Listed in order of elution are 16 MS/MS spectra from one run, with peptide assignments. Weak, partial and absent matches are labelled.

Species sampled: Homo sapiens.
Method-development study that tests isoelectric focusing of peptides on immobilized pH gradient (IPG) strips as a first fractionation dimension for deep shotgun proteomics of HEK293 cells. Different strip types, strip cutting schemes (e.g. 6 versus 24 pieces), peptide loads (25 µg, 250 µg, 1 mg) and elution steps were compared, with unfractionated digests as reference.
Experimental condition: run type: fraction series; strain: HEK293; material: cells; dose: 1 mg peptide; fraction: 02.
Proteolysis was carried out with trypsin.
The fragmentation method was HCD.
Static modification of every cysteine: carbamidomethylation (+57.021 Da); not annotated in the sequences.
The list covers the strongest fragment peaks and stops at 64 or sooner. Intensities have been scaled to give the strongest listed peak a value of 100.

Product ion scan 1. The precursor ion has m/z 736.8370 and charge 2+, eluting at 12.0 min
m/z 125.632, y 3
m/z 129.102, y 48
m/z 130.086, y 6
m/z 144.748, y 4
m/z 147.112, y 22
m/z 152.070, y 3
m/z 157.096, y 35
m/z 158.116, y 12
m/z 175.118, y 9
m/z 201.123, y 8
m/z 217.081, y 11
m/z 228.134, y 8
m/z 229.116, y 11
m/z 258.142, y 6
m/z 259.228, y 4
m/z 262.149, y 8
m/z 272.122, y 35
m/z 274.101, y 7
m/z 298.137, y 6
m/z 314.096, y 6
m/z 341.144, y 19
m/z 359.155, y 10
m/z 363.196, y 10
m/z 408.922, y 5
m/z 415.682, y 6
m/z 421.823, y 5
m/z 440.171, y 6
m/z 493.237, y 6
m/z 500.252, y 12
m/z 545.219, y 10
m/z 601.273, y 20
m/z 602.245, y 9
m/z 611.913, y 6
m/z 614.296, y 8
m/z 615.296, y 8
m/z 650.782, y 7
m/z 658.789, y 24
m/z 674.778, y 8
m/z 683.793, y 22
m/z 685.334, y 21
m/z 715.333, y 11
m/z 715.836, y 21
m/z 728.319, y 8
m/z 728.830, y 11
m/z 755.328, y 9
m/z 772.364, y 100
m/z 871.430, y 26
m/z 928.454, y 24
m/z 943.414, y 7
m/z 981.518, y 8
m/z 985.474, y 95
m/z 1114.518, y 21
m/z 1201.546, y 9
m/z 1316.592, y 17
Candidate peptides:
* [Carbamyl]-IDSEGGVSANHTSR (prob. 0.99)
Modifications: carbamylation on the N-terminus
Matched intensity: 70%
Taxon: Homo sapiens
Ion assignments: a1 at 129.102, b1 at 157.096, y1 at 175.118, int(SE) at 217.081, int(VSA) at 258.142, y2 at 262.149, b2 at 272.122, int(SEG) at 274.101, b3-H2O at 341.144, b3 at 359.155, y3 at 363.196, y10^2+ at 493.237, y4 at 500.252, b5 at 545.219, y12^2+ at 601.273, b6 at 602.245, y5 at 614.296, y13^2+ at 658.789, y6 at 685.334, parent-NH3^2+ at 728.319, y7 at 772.364, y8 at 871.430, y9 at 928.454, y10 at 985.474, y11 at 1114.518, y12 at 1201.546

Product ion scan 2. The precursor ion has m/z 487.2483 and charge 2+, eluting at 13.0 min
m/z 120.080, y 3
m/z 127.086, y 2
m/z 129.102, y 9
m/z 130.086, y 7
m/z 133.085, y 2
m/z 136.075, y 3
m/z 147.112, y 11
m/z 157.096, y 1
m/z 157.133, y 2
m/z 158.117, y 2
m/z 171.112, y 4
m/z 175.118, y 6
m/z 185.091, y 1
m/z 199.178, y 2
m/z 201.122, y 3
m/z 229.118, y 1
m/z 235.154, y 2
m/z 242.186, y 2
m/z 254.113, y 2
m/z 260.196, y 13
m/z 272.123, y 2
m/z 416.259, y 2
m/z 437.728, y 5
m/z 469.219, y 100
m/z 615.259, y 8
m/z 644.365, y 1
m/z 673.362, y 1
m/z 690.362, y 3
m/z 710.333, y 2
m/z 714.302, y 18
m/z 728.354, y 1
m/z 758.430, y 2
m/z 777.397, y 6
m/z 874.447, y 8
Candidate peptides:
* [Acetyl]-GPSSVEDIK (prob. 0.90)
Modifications: acetylation on the N-terminus
Matched intensity: 32%
Taxon: Homo sapiens
Ion assignments: y1-H2O at 129.102, y1-NH3 at 130.086, y1 at 147.112, y2-H2O at 242.186, int(PSS-H2O) at 254.113, y2 at 260.196, int(PSS) at 272.123, y8^2+ at 437.728, int(PSSVED) at 615.259, y6 at 690.362, y7 at 777.397, y8 at 874.447

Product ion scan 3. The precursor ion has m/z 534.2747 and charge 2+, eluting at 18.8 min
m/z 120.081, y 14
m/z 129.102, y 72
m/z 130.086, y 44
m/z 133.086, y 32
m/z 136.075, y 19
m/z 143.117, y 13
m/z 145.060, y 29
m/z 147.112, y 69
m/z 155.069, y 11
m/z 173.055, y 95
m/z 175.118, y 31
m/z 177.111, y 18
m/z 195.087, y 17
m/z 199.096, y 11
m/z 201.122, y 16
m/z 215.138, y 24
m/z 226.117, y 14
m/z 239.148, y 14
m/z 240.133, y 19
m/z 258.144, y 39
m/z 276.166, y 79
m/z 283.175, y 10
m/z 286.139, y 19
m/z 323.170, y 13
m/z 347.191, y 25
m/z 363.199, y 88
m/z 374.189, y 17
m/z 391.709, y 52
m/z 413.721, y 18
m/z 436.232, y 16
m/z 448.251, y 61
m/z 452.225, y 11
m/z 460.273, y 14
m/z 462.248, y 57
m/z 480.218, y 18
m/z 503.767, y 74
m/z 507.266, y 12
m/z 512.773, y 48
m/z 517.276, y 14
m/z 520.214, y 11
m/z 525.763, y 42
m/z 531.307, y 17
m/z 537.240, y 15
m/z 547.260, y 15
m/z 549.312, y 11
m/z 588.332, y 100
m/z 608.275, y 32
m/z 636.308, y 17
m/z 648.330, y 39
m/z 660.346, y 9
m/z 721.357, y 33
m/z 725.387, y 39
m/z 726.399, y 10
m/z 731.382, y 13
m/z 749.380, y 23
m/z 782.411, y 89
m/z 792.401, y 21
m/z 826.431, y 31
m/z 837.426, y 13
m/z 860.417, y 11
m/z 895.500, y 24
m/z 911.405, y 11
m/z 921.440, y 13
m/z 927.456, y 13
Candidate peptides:
* [Carbamyl]-ELGHGALAEK (prob. 0.99)
Modifications: carbamylation on the N-terminus
Matched intensity: 57%
Taxon: Homo sapiens
Ion assignments: y1-H2O at 129.102, y1-NH3 at 130.086, a1 at 145.060, y1 at 147.112, b1 at 173.055, int(GH) at 195.087, a2 at 258.144, b2 at 286.139, y3 at 347.191, y7^2+ at 363.199, y8^2+ at 391.709, y9^2+ at 448.251, a4 at 452.225, y4 at 460.273, b4 at 480.218, parent-NH3^2+ at 525.763, y5 at 531.307, b5 at 537.240, y6 at 588.332, b6 at 608.275, b7 at 721.357, y7 at 725.387, y8 at 782.411, b8 at 792.401, y9 at 895.500, b9 at 921.440

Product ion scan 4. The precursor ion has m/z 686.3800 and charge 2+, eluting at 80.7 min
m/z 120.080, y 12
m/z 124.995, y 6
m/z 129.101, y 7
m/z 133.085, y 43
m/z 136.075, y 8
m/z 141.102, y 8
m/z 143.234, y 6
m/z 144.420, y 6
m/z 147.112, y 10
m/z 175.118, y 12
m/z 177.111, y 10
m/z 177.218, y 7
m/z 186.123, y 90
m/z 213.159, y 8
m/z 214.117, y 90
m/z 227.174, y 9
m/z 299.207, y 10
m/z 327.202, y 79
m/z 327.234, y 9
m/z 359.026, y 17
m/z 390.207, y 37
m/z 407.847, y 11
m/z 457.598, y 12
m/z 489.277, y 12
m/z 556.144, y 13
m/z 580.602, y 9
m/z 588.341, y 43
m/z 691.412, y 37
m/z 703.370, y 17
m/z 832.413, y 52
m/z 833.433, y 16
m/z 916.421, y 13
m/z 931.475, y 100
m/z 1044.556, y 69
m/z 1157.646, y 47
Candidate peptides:
* NVLIVEDVVGTGR picked at isotope +1 (prob. 0.90)
Modifications: none
Matched intensity: 72%
Taxon: Homo sapiens
Ion assignments: y1 at 175.118, a2 at 186.123, int(VL) at 213.159, b2 at 214.117, int(LI) at 227.174, a3 at 299.207, b3 at 327.202, y4 at 390.207, y5 at 489.277, y6 at 588.341, y7 at 703.370, y8 at 832.413, y9 at 931.475, y10 at 1044.556, y11 at 1157.646

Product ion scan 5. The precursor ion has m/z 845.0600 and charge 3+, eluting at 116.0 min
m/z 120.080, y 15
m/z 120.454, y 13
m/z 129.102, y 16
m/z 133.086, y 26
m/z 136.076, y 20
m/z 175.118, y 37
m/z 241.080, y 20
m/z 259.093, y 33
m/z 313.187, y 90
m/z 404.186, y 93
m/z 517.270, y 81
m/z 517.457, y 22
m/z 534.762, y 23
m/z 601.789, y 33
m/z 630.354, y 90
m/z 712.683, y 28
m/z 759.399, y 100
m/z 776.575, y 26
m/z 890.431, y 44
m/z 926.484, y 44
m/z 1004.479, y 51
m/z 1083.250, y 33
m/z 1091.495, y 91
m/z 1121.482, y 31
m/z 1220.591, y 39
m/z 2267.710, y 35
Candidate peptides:
* IAQLEEELEEEQSNMELLNDR picked at isotope +1 (prob. 0.90)
Modifications: none
Matched intensity: 68%
Taxon: Homo sapiens
Ion assignments: y1 at 175.118, int(EE-H2O) at 241.080, int(EE) at 259.093, b3 at 313.187, y3 at 404.186, y4 at 517.270, y5 at 630.354, y6 at 759.399, y7 at 890.431, b8 at 926.484, y8 at 1004.479, y9 at 1091.495

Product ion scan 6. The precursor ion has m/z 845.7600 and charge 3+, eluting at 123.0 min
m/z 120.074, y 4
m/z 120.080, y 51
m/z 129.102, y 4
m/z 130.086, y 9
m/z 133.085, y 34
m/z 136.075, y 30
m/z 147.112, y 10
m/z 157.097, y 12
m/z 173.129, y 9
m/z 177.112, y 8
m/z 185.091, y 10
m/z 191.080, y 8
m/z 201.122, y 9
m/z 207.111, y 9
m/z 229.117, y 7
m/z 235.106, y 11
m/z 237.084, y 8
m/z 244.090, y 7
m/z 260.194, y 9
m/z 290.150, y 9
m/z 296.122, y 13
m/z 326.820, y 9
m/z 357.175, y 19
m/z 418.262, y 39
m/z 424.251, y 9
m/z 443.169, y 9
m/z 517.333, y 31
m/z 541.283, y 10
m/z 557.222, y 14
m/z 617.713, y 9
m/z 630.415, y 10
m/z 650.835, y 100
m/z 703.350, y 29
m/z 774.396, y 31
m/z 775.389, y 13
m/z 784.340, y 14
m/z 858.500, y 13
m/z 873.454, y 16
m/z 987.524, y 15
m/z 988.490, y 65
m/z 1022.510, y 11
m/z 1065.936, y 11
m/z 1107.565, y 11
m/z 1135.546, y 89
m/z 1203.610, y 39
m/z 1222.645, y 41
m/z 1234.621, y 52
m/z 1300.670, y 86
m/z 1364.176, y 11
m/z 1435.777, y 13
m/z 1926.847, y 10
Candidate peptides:
* AYLFAHAVDFVPSEENNLVGTLK picked at isotope +1 (prob. 0.90)
Modifications: none
Matched intensity: 72%
Taxon: Homo sapiens
Ion assignments: imm(F) at 120.080, y1-H2O at 129.102, y1-NH3 at 130.086, imm(Y) at 136.075, y1 at 147.112, int(VG) at 157.097, int(PS) at 185.091, y4-NH3^2+ at 201.122, a2 at 207.111, b2 at 235.106, int(EN) at 244.090, y2 at 260.194, y4 at 418.262, y5 at 517.333, y6 at 630.415, y12^2+ at 650.835, b6 at 703.350, b7 at 774.396, y8 at 858.500, b8 at 873.454, y9 at 987.524, b9 at 988.490, b10 at 1135.546, y11 at 1203.610, b11 at 1234.621, y12 at 1300.670

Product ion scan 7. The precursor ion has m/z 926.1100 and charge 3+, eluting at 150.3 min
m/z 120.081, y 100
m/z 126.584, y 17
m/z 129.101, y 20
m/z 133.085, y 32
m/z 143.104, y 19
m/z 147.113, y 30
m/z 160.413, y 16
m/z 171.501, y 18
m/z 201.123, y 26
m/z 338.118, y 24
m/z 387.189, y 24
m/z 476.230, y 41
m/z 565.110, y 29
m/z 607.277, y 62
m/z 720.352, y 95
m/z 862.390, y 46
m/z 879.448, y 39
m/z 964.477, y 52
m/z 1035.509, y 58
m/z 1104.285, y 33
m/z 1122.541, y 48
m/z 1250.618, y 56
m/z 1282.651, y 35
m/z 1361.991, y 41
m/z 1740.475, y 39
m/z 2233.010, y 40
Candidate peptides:
* PYGTVTAANSSFLTDGASAMLIMAEEK picked at isotope +1 (prob. 0.90)
Modifications: none
Matched intensity: 59%
Taxon: Homo sapiens
Ion assignments: imm(F) at 120.081, y1-H2O at 129.101, y1 at 147.113, int(TV) at 201.123, y3-H2O at 387.189, y4 at 476.230, y5 at 607.277, y6 at 720.352, y8 at 964.477, y9 at 1035.509, y10 at 1122.541, y12 at 1250.618

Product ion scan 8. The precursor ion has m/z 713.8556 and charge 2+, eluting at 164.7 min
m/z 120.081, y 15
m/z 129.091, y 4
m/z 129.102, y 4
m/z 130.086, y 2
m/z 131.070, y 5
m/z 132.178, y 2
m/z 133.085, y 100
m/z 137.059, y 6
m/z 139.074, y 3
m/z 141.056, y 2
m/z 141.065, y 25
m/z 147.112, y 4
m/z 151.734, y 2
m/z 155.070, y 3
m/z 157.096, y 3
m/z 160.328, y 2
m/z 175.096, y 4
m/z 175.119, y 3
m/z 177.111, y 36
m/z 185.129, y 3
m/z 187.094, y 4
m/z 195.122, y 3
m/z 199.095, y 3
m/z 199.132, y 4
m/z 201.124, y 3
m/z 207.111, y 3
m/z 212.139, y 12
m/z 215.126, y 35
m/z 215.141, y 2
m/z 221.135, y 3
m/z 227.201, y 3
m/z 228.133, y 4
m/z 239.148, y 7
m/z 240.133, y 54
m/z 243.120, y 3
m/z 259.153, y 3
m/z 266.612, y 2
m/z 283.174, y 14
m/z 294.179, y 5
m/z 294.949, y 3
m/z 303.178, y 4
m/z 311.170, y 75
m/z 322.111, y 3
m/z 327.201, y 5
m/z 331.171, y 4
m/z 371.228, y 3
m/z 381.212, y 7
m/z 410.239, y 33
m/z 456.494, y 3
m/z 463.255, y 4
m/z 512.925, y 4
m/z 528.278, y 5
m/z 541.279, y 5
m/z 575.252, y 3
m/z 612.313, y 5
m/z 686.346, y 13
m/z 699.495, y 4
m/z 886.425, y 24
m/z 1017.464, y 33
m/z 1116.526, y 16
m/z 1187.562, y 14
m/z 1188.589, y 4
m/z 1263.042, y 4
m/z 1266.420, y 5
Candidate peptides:
* [Carbamyl]-PVAVMAESAFSFK (prob. 0.99)
Modifications: carbamylation on the N-terminus
Matched intensity: 54%
Taxon: Homo sapiens
Ion assignments: imm(F) at 120.081, y1-H2O at 129.102, y1-NH3 at 130.086, b1 at 141.065, y1 at 147.112, a2 at 212.139, b2 at 240.133, a3 at 283.174, y2 at 294.179, b3 at 311.170, y3 at 381.212, b4 at 410.239, y4 at 528.278, b5 at 541.279, b6 at 612.313, y6 at 686.346, y8 at 886.425, y9 at 1017.464, y10 at 1116.526, y11 at 1187.562

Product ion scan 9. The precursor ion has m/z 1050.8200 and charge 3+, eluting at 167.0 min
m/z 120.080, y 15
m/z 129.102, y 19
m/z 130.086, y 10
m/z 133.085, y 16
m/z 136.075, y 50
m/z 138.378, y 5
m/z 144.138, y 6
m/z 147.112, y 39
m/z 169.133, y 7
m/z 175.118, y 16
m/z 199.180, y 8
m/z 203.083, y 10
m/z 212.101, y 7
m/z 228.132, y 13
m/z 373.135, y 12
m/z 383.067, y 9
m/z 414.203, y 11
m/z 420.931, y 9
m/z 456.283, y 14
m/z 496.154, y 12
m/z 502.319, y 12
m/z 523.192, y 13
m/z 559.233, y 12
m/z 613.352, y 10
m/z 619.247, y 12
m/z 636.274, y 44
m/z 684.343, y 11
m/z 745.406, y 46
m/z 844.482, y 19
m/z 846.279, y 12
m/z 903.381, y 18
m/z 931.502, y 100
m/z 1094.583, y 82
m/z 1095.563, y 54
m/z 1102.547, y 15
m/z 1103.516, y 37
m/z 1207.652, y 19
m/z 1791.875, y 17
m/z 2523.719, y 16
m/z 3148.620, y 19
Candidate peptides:
* YMNNITYYFDN[Deamidated]VSSTELYSVDQELLK (prob. 0.60)
* YMNNITYYFDNVSSTELYSVDQELLK picked at isotope +1 (prob. 0.25)
Taxon: Homo sapiens
Ion assignments, assuming the first: imm(F) at 120.080, y1-H2O at 129.102, y1-NH3 at 130.086, imm(Y) at 136.075, y1 at 147.112, int(NI) at 228.132, int(DQE) at 373.135, y4 at 502.319, b4 at 523.192, y5-NH3 at 613.352, b5-NH3 at 619.247, b5 at 636.274, y6 at 745.406, y7 at 844.482, y8 at 931.502, y9 at 1094.583, y10 at 1207.652

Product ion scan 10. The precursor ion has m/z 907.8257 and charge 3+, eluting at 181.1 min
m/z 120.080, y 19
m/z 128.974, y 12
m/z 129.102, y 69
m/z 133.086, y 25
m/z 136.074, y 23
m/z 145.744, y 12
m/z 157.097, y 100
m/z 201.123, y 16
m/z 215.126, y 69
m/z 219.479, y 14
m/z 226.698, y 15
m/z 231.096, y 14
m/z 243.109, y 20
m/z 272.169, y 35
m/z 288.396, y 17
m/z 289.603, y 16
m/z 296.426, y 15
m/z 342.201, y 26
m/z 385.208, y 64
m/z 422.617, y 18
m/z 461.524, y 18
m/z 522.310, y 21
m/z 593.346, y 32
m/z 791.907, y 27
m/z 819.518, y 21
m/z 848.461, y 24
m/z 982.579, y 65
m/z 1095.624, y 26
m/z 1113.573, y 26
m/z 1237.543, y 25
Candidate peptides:
* [Carbamyl]-LLDLSSNQLIDENQLYLIAHLPR (prob. 0.90)
Modifications: carbamylation on the N-terminus
Matched intensity: 56%
Taxon: Homo sapiens
Ion assignments: a1 at 129.102, imm(Y) at 136.074, b1 at 157.097, int(LS) at 201.123, int(NQ) at 243.109, y2 at 272.169, int(LDL) at 342.201, b3 at 385.208, y4 at 522.310, y5 at 593.346, y7 at 819.518, y8 at 982.579

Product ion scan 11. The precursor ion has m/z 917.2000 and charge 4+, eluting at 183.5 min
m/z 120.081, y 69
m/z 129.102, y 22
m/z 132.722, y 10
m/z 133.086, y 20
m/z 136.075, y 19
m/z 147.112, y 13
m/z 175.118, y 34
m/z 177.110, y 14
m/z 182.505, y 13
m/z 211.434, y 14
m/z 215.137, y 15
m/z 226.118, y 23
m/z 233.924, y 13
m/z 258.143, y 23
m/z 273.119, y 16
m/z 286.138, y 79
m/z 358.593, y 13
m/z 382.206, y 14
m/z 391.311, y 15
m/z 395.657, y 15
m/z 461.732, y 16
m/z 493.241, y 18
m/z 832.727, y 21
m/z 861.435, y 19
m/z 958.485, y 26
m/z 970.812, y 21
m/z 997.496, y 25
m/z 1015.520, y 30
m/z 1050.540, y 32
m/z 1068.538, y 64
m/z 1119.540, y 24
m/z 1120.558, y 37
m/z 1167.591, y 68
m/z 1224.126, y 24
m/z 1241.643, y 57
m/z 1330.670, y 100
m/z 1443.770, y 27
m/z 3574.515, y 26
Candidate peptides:
* DGIFSESTFNSPQGVAIMNNIIYVADTENHLIR (prob. 0.90)
Modifications: none
Matched intensity: 55%
Taxon: Homo sapiens
Ion assignments: imm(F) at 120.081, imm(Y) at 136.075, y1 at 175.118, int(PQ) at 226.118, a3 at 258.143, b3 at 286.138, y6-H2O^2+ at 382.206, y16^2+ at 958.485, y8 at 997.496, y18^2+ at 1050.540, y9 at 1068.538, y10 at 1167.591, y11 at 1330.670, y12 at 1443.770

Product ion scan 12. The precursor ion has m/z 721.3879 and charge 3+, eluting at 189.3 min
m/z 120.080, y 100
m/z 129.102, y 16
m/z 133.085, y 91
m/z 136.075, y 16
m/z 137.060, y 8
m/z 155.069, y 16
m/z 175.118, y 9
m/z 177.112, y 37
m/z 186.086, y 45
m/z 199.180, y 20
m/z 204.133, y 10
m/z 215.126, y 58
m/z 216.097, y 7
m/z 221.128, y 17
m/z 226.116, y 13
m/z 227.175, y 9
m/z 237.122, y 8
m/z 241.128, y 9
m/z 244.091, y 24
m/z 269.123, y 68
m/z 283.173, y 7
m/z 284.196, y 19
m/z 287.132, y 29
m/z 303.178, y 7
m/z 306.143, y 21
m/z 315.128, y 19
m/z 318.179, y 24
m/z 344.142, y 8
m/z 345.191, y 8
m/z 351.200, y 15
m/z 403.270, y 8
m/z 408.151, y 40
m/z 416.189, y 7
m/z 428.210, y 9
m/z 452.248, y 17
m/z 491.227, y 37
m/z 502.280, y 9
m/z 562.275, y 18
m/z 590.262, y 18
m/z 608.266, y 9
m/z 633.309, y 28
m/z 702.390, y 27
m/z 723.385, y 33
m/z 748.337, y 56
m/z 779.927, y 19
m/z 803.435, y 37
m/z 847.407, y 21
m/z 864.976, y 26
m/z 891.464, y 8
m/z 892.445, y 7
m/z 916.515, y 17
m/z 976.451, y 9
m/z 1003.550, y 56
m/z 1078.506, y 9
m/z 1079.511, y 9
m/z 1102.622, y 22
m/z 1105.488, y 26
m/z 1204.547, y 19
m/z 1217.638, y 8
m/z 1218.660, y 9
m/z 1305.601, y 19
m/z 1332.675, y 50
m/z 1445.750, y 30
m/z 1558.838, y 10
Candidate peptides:
* [Carbamyl]-AATFGLILDDVSLTHLTFGK (prob. 0.99)
Modifications: carbamylation on the N-terminus
Matched intensity: 54%
Taxon: Homo sapiens
Ion assignments: imm(F) at 120.080, y1-H2O at 129.102, b2 at 186.086, int(LI-CO) at 199.180, y2 at 204.133, int(LI) at 227.175, b3-H2O at 269.123, y5^2+ at 283.173, int(GLI) at 284.196, b3 at 287.132, int(TFG) at 306.143, int(FGL) at 318.179, int(LDD) at 344.142, y3 at 351.200, b4-H2O at 416.189, y4 at 452.248, b5 at 491.227, y9^2+ at 502.280, y6 at 702.390, y13^2+ at 723.385, y14^2+ at 779.927, y7 at 803.435, y16^2+ at 864.976, y8 at 916.515, y9 at 1003.550, y10 at 1102.622, y11 at 1217.638, y12 at 1332.675, y13 at 1445.750, y14 at 1558.838

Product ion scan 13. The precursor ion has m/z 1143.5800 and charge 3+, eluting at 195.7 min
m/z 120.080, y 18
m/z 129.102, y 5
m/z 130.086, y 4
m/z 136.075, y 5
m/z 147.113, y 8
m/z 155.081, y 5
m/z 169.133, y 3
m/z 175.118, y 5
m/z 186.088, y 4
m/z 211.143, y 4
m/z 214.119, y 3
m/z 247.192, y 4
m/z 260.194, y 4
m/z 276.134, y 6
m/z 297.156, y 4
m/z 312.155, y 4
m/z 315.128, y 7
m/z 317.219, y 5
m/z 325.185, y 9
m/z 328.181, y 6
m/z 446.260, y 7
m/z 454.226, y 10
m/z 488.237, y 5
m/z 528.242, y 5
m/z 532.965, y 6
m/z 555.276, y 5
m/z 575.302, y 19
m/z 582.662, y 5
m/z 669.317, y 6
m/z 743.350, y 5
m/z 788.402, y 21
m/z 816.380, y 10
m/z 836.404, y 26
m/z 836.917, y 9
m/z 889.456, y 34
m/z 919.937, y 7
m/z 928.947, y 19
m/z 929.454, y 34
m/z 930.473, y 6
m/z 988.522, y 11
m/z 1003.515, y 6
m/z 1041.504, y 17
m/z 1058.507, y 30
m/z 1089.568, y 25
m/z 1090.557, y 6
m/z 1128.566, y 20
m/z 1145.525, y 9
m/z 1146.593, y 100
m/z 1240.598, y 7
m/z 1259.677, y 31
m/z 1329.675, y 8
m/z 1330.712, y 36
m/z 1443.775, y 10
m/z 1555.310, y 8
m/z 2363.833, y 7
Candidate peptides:
* NPIESQFLESLADNLNAEIALGTVTNVEEAVK (prob. 0.99)
Modifications: none
Matched intensity: 74%
Taxon: Homo sapiens
Ion assignments: imm(F) at 120.080, y1-H2O at 129.102, y1-NH3 at 130.086, y1 at 147.113, int(NA) at 186.088, int(PI) at 211.143, int(NV) at 214.119, int(QF) at 276.134, int(NAE) at 315.128, y3 at 317.219, b3 at 325.185, y4 at 446.260, b4 at 454.226, int(PIESQ) at 555.276, y5 at 575.302, b6 at 669.317, y7 at 788.402, b7 at 816.380, y8 at 889.456, b8 at 929.454, y9 at 988.522, b9 at 1058.507, y10 at 1089.568, y11-H2O at 1128.566, b10 at 1145.525, y11 at 1146.593, b11-H2O at 1240.598, y12 at 1259.677, b12 at 1329.675, y13 at 1330.712, y14 at 1443.775

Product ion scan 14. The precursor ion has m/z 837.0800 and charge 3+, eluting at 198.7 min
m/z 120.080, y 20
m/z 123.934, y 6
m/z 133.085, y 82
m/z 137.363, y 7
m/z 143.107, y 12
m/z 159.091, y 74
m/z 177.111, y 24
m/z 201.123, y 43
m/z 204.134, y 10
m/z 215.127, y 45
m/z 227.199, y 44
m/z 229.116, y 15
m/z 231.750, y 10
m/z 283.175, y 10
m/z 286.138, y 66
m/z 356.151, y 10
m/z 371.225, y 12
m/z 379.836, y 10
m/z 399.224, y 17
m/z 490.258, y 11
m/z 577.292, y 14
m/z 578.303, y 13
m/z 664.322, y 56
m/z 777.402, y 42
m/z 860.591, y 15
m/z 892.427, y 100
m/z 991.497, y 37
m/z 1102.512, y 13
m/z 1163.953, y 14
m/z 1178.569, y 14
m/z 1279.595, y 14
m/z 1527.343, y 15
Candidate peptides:
* DLGIFWLNAAETWVDISSNTAGK picked at isotope +1 (prob. 0.55)
* DLGIFWLN[Deamidated]AAETWVDISSNTAGK (prob. 0.35)
Taxon: Homo sapiens
Ion assignments, assuming the first: imm(F) at 120.080, imm(W) at 159.091, a2 at 201.123, y2 at 204.134, b2 at 229.116, b3 at 286.138, a4 at 371.225, b4 at 399.224, y5 at 490.258, y6 at 577.292, y7 at 664.322, y8 at 777.402, y9 at 892.427, y10 at 991.497

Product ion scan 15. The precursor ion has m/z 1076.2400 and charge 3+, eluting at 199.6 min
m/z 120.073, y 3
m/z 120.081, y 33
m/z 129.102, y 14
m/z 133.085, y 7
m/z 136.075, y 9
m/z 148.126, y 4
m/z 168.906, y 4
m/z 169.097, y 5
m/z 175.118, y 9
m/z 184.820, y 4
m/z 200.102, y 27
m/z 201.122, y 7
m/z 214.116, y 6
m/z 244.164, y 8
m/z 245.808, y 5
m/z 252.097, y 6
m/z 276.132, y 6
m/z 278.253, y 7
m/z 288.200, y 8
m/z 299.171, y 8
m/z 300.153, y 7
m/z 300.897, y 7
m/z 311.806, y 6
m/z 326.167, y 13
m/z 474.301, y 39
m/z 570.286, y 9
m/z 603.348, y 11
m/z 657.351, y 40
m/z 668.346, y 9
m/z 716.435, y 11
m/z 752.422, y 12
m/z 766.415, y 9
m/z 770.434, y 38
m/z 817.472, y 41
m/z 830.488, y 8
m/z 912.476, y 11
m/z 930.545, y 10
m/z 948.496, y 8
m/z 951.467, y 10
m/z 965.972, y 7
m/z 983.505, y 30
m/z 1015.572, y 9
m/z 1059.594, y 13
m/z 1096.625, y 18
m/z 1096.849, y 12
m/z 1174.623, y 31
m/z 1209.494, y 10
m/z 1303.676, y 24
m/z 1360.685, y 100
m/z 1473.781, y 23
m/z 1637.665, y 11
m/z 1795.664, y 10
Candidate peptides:
* AQVTSGLLPFPEVTLQALGEDEITLESVLR picked at isotope +1 (prob. 0.70)
* AQVTSGLLPFPEVTLQ[Deamidated]ALGEDEITLESVLR (prob. 0.15)
Taxon: Homo sapiens
Ion assignments, assuming the first: imm(F) at 120.081, y1 at 175.118, b2 at 200.102, int(VT) at 201.122, y2 at 288.200, b3 at 299.171, int(LGE) at 300.153, int(PEV) at 326.167, y4 at 474.301, int(PFPEV) at 570.286, y5 at 603.348, b7 at 657.351, y6 at 716.435, b8-H2O at 752.422, b8 at 770.434, y7 at 817.472, y8 at 930.545, y9 at 1059.594, y10 at 1174.623, y11 at 1303.676, y12 at 1360.685, y13 at 1473.781

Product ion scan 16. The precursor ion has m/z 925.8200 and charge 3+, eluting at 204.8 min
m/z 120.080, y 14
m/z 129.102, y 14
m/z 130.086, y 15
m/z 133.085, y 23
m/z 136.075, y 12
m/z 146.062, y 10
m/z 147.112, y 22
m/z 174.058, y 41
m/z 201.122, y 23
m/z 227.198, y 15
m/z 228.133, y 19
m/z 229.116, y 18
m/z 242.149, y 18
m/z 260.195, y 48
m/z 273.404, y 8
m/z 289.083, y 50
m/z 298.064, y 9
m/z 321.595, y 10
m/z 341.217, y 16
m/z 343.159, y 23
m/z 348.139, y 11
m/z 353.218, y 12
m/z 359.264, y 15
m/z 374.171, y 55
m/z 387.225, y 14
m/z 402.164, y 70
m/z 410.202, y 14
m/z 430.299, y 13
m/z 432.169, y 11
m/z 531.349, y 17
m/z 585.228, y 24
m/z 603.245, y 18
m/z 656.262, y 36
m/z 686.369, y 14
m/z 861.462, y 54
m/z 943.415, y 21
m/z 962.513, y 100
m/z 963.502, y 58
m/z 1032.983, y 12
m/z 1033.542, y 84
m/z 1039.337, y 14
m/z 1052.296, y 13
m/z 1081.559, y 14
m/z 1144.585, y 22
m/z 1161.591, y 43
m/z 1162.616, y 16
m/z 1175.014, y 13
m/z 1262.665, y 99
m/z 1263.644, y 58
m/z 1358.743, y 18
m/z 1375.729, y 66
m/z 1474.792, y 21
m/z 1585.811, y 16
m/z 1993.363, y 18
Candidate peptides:
* [Acetyl]-MDLNSASTVVLQVLTQATSQDTAVLK (prob. 0.99)
Modifications: acetylation on the N-terminus
Matched intensity: 74%
Taxon: Homo sapiens
Ion assignments: y1-H2O at 129.102, y1-NH3 at 130.086, a1 at 146.062, y1 at 147.112, b1 at 174.058, int(TV) at 201.122, int(LN) at 228.133, int(DL) at 229.116, int(LQ) at 242.149, y2 at 260.195, b2 at 289.083, int(VLQ) at 341.217, int(DLN) at 343.159, y3 at 359.264, a3 at 374.171, b3 at 402.164, y4 at 430.299, int(TSQD) at 432.169, y5 at 531.349, b5-H2O at 585.228, b5 at 603.245, b6-H2O at 656.262, y8 at 861.462, b9-H2O at 943.415, y9 at 962.513, y10 at 1033.542, y11-NH3 at 1144.585, y11 at 1161.591, y12 at 1262.665, y13 at 1375.729, y14 at 1474.792, y15-NH3 at 1585.811